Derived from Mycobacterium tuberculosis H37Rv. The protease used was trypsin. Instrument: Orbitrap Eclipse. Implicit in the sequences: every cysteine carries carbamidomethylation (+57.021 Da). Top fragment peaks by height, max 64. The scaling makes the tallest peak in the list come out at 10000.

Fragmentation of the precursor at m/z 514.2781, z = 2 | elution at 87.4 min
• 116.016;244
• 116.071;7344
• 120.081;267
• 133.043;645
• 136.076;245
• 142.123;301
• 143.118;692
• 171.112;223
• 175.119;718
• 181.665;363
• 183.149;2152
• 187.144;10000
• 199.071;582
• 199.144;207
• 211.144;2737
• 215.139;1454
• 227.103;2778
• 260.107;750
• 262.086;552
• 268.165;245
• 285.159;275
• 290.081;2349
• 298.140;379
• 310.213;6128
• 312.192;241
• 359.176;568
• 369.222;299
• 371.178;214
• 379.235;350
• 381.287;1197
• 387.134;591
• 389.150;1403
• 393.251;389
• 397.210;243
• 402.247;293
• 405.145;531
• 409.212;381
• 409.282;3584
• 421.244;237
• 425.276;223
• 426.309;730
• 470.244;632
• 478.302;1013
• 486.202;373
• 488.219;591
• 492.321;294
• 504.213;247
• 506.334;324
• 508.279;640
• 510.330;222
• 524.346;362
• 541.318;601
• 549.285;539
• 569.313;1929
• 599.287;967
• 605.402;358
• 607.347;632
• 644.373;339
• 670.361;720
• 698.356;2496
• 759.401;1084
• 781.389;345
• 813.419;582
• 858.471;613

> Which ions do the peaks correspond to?
y1 +P 116.071
y3 +CE 405.145
y4 +V 504.213
y7 +PIV 813.419
b2 +TI 215.139
b3 +P 312.192
b4 +I 425.276
b5 +V 524.346
y2-H2O 227.103
y3-H2O 387.134
y4-H2O 486.202
y6-H2O 698.356
b5-H2O 506.334
b6-H2O 605.402
a2 187.144
internal IP-CO 183.149
internal VV 199.144
internal IP 211.144
internal VC 260.107
internal CE-CO 262.086
internal CE 290.081
internal PIV 310.213
internal VVC 359.176
internal VCE 389.150
internal PIVV 409.282
internal VVCE 488.219
internal PIVVC 569.313
imm C(cam) 133.043

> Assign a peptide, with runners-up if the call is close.
1. TIPIVVCEP	0.99

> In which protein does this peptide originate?
Deazaflavin-dependent nitroreductase (ddn, P9WP15), residues 143 to 151.

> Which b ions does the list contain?
b2, b3, b4 and b5.